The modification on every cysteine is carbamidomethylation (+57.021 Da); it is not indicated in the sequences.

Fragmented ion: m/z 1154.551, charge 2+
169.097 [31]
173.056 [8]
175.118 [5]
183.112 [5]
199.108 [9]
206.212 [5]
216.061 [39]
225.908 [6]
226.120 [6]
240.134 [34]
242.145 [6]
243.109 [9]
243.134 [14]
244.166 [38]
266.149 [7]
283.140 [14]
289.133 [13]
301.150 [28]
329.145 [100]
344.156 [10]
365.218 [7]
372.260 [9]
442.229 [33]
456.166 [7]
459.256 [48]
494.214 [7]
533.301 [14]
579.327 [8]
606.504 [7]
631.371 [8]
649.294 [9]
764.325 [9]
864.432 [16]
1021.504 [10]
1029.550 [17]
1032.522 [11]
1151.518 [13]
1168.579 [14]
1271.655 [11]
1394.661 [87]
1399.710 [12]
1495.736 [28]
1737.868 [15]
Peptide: (+43.01)-DGLLENQTPEFFQDVCKPK
Estimated confidence: near certain
PTMs: carbamylation on the N-terminus; Formula: C101H154N26O34S; Share of listed intensity explained: 47%; Cleavages seen: 8 of 18; From protein: Fatty acid synthase (FASN, P49327); Protein's organism: Homo sapiens; Precursor neutral mass: 2307.087 Da; Order not fixed by the main ion series: D1-G2, E5-Q7, T8-E10, F12-C16, P18-K19
Annotation: 199.108 -> internal TP, 216.061 -> b2, 243.109 -> internal NQ, 243.134 -> internal LE, 244.166 -> y2, 289.133 -> internal CK, 301.150 -> a3, 329.145 -> b3, 344.156 -> internal NQT, 372.260 -> y3, 442.229 -> b4, 649.294 -> internal PEFFQ, 764.325 -> internal PEFFQD, 1021.504 -> y8, 1168.579 -> y9, 1495.736 -> y12

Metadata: The sample was taken from Homo sapiens. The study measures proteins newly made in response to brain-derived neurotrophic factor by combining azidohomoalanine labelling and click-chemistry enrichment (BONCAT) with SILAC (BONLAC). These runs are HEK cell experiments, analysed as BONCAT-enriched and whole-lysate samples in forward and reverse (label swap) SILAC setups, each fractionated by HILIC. The digestion used trypsin. The fragmentation method was HCD.